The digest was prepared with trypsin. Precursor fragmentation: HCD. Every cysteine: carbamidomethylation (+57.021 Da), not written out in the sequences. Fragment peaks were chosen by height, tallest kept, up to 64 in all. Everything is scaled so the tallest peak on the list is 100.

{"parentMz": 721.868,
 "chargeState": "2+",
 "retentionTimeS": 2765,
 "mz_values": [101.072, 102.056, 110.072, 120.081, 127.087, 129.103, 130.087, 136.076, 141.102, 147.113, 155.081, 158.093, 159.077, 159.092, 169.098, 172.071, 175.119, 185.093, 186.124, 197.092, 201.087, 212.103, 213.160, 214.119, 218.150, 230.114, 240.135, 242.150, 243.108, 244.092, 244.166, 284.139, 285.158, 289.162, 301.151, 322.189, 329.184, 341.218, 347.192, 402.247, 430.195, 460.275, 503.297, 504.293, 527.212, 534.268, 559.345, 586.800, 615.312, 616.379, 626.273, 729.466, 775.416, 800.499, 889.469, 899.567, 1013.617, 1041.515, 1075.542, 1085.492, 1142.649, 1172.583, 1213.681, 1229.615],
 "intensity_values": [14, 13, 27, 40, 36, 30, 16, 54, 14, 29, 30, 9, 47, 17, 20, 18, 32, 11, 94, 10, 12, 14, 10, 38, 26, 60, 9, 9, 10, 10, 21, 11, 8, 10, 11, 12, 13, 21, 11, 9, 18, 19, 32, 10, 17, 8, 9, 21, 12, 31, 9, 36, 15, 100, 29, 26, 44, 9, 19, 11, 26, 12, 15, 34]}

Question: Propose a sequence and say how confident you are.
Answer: NVGPWNSEVLEAK (near certain, 99%)

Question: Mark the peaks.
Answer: 147.113 -> y1; 218.150 -> y2; 347.192 -> y3; 460.275 -> y4; 559.345 -> y5; 775.416 -> y7; 889.469 -> y8; 1075.542 -> y9; 1172.583 -> y10; 586.800 -> y10++; 1229.615 -> y11; 615.312 -> y11++; 214.119 -> b2; 129.103 -> y1-H2O; 130.087 -> y1-NH3; 329.184 -> y3-H2O; 197.092 -> b2-NH3; 186.124 -> a2; 430.195 -> NSEV internal; 102.056 -> E immonium; 159.092 -> W immonium

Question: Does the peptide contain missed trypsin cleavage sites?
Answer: Missed sites: 0.

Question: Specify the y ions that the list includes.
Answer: y1, y2, y3, y4, y5, y7, y8, y9, y10 and y11.